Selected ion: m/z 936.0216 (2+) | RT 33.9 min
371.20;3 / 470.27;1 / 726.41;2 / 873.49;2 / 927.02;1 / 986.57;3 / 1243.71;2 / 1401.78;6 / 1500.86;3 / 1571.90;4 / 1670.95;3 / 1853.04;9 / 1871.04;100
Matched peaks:
726.41  y6
873.49  y7
986.57  y8
1243.71  y11
1401.78  y13
1500.86  y14
1571.90  y15
1670.95  y16
371.20  b4
470.27  b5
927.02  parent-H2O²⁺
1871.04  parent
Sequences that fit:
1. EAVAVGTGSLIFHDITLK, 0.90
Molecular formula: C85H139N21O26; Calculated mass: 1870.0200 Da; Precursor mass error: +4.6 ppm; Explained intensity: 94%; Precursor neutral mass: 1870.029 Da; Residues the ladder does not order: E1-A2, G6-T7, G8-L10, H13-K18

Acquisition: The sample comes from Phytophthora nicotianae. The sample: material: zoospore flagella membrane fraction; time: zoospore stage; medium: V8 liquid medium, then 2% water agar for 7 days, zoospores released in water; extract: membrane-enriched (Mem-PER), SDS-PAGE gel band in-gel tryptic digest. The digestion used trypsin. The spectra were recorded on timsTOF Pro.